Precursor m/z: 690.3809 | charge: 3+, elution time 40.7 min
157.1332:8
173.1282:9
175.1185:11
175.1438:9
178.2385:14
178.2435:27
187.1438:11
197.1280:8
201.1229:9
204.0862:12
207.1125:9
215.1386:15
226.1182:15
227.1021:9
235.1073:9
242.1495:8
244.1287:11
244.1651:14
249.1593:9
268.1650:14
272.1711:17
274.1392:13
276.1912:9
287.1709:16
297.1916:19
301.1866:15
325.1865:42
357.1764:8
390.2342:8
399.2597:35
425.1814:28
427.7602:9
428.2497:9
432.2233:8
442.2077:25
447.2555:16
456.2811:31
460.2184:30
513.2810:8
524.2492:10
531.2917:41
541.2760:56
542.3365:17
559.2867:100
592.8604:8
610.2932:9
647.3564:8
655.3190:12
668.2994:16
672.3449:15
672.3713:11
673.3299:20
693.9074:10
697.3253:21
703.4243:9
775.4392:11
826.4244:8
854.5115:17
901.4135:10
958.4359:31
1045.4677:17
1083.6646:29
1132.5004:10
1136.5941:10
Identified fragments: 175.12 y(1) +R | 703.42 y(6) | 1083.66 y(10) | 542.34 y(10)(2+) | 592.86 y(11)(2+) +T | 693.91 y(13)(2+) +TT | 775.44 y(14)(2+) +Y | 242.15 b(3) +AAV | 357.18 b(4) +D
Putative peptide: AAVDYYTTTPALVFGKPVR, likely, 80% or other, long shot, 20%
Observed mass: 2068.121 Da

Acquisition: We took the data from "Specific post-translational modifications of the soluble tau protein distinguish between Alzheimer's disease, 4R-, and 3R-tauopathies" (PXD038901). Species of origin: Homo sapiens. Cleaved with trypsin. Acquired on Orbitrap Fusion Lumos with HCD.